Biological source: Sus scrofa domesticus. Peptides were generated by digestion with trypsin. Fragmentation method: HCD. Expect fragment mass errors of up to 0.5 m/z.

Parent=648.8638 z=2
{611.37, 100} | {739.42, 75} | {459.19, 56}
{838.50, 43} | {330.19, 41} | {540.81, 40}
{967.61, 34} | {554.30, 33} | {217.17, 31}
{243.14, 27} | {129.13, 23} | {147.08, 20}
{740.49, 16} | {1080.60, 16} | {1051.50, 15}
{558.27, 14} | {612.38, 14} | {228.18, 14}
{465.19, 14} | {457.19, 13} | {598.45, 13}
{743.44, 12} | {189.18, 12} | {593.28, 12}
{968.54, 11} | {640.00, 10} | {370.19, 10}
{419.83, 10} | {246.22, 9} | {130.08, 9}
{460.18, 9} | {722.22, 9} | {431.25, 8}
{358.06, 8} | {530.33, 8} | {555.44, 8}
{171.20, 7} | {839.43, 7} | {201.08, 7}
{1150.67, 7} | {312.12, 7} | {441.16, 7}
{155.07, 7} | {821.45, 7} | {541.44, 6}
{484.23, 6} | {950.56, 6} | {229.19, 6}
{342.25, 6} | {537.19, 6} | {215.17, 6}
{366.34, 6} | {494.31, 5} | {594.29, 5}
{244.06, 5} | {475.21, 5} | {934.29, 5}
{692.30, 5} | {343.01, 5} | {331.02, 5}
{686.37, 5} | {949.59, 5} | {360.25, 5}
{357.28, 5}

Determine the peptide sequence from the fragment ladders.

Taking the precursor at m/z 648.8638 with its charge of 2+, we get a neutral mass of 1295.713 Da.

The y-ion series, read from the C-terminus, with a start of 19.018 (water plus a proton):
y1 147.08: +128.06 = K/Q
y2 246.22: +99.14 = V
y3 360.25: +114.03 = N
y4 457.19: +96.94 = P
y5 554.30: +97.11 = P
y6 611.37: +57.07 = G
y7 739.42: +128.05 = K/Q
y8 838.50: +99.08 = V
y9 967.61: +129.11 = E
y10 1080.60: +112.99 = L/I
Last y ion to MH+: 216.12 = a gap consistent with D + T, or E + S

With a proton (1.007) as the starting point, the b ladder from the N-terminus reads:
b2 217.17: +216.16 = a gap consistent with D + T, or E + S
b3 330.19: +113.02 = L/I
b4 459.19: +129.00 = E
b5 558.27: +99.08 = V
b6 686.37: +128.10 = K/Q
b7 743.44: +57.07 = G
b ion 1051.50: +308.06 = a gap that this step does not resolve
b ion 1150.67: +99.17 = V
Spacing between the final b ion and MH+ minus water: 128.04 = K/Q

What the steps support is [gap 216.16]LEV(K/Q)GPPNV(K/Q); they leave the rest open. L is written for L/I.

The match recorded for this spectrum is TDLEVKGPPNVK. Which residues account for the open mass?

216.16: TD, 216.075 by calculation
Peptide mass: 1295.709 Da (calculated).

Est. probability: 99%
Fragment ions: 147.08 [y_1]; 246.22 [y_2]; 360.25 [y_3]; 457.19 [y_4]; 554.30 [y_5]; 611.37 [y_6]; 739.42 [y_7]; 370.19 [y_7²⁺]; 838.50 [y_8]; 419.83 [y_8²⁺]; 967.61 [y_9]; 484.23 [y_9²⁺]; 1080.60 [y_10]; 540.81 [y_10²⁺]; 598.45 [y_11²⁺]; 217.17 [b_2]; 330.19 [b_3]; 459.19 [b_4]; 558.27 [b_5]; 686.37 [b_6]; 743.44 [b_7]; 1051.50 [b_10]; 1150.67 [b_11]; 129.13 [y_1-H2O]; 228.18 [y_2-H2O]; 342.25 [y_3-H2O]; 593.28 [y_6-H2O]; 821.45 [y_8-NH3]; 949.59 [y_9-H2O]; 950.56 [y_9-NH3]; 312.12 [b_3-H2O]; 441.16 [b_4-H2O]; 189.18 [a_2]; 431.25 [a_4]; 530.33 [a_5]; 640.00 [parent-H2O²⁺]; 460.18 [b_4 isotope]; 555.44 [y_5 isotope]; 612.38 [y_6 isotope]; 740.49 [y_7 isotope]; 839.43 [y_8 isotope]; 968.54 [y_9 isotope]